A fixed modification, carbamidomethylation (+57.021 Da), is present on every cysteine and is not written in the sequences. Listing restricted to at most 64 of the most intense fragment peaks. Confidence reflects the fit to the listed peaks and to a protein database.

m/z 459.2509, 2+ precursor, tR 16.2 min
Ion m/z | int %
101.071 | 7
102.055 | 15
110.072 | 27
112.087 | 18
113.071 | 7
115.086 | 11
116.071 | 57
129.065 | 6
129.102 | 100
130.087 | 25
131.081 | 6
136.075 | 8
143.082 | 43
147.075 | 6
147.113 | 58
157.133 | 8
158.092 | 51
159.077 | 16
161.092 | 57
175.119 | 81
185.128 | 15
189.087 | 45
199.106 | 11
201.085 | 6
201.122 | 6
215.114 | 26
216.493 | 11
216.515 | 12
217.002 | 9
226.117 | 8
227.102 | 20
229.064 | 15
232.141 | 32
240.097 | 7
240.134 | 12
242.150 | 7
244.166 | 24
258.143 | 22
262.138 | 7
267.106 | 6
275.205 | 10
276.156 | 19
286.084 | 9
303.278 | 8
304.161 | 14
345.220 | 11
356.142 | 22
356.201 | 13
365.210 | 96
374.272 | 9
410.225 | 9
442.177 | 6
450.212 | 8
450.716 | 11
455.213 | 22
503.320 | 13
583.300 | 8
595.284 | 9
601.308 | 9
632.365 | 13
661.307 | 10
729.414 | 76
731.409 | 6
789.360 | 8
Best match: STPEEVKK
How sure: almost certain, 99%
Other contenders: none close
Molecular formula: C39H68N10O15; Monoisotopic mass: 916.4866 Da; Precursor error: +0.7 ppm; Share of listed intensity explained: 45%; Bond coverage: 6 of 7; Organism: Homo sapiens; Cleavage: one end was not made by the enzyme
Peak annotations: imm E 102.055 | y1-H2O 129.102 | y1-NH3 130.087 | y1 147.113 | a2 161.092 | b2 189.087 | a3 258.143 | y2 275.205 | internal PEE 356.142 | y6-H2O++ 356.201 | y6++ 365.210 | y3 374.272 | internal PEEV 455.213 | y4 503.320 | y5 632.365 | y6 729.414

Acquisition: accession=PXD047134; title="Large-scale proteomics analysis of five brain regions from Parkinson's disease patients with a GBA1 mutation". Origin (species): Homo sapiens. The sample: material: brain tissue; clinical group: idiopathic Parkinson's disease. Digestion was done with trypsin. Instrument: Q Exactive HF (fragmentation by HCD).